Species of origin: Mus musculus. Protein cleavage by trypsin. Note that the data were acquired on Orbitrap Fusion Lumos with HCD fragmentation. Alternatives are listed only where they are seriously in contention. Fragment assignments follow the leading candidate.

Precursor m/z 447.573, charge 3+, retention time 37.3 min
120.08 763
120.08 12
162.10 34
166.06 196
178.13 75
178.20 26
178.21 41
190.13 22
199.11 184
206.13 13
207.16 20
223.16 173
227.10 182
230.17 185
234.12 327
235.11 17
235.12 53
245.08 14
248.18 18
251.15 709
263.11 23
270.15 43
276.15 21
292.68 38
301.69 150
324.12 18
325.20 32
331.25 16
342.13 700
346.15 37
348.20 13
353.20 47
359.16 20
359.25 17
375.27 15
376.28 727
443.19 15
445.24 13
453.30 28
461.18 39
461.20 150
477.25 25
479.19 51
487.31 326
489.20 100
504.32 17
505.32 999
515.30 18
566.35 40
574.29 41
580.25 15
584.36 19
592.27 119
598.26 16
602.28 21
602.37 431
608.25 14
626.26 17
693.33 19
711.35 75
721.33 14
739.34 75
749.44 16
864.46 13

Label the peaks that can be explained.
376.28 is y1 +K(+229.16), 505.32 is y2 +E, 602.37 is y3 +P, 301.69 is y3 2+, 749.44 is y4 +F, 864.46 is y5 +D, 251.15 is b2 +LH, 348.20 is b3 +P, 477.25 is b4 +E, 592.27 is b5 +D, 739.34 is b6 +F, 359.25 is y1-NH3, 487.31 is y2-H2O, 584.36 is y3-H2O, 292.68 is y3-H2O 2+, 721.33 is b6-H2O, 223.16 is a2, 711.35 is a6, 199.11 is internal PE-CO, 227.10 is internal PE, 235.12 is internal HP, 245.08 is internal ED, 324.12 is internal PED-H2O, 342.13 is internal PED, 479.19 is internal HPED, 489.20 is internal PEDF, 120.08 is Imm-F, 230.17 is cleaved tag

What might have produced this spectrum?
LHPEDFPEK(+229.16) (near certain, 99%)